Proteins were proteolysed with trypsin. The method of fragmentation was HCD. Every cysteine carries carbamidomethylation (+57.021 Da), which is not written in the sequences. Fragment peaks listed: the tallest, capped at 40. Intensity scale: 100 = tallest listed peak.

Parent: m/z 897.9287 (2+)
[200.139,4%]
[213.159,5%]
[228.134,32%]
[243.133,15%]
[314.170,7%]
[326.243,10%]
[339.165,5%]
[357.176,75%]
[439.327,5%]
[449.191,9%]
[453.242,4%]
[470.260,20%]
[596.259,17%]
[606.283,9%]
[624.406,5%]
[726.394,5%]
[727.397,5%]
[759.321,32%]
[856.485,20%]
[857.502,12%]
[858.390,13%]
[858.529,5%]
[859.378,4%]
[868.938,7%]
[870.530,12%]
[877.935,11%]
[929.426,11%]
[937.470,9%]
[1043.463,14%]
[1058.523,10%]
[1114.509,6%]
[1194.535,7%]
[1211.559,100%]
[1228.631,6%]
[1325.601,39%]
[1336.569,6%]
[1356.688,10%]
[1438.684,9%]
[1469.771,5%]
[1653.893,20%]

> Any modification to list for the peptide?
Yes. What should be reported: carbamylation on the N-terminus.

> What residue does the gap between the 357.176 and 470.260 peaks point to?
Gap: 113.084 | Match: leucine or isoleucine (L/I) | Residue mass: 113.084

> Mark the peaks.
449.191 -> y3 +CNR; 596.259 -> y4 +F; 759.321 -> y5 +Y; 858.390 -> y6 +V; 929.426 -> y7 +A; 1043.463 -> y8 +N; 1114.509 -> y9 +A; 1211.559 -> y10 +P; 606.283 -> y10^2; 1325.601 -> y11 +N; 1438.684 -> y12 +L; 228.134 -> b2 +(+43.01)-AI; 357.176 -> b3 +E; 470.260 -> b4 +L; 937.470 -> b9; 1194.535 -> y10-NH3; 339.165 -> b3-H2O; 200.139 -> a2; 243.133 -> internal IE; 453.242 -> internal PANAV

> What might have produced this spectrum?
(+43.01)-AIELNPANAVYFCNR (high)

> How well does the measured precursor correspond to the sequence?
m/z (calc) = 897.9332; error = -5.0 ppm.

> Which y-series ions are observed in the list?
y3, y4, y5, y6, y7, y8, y9, y10, y11 and y12.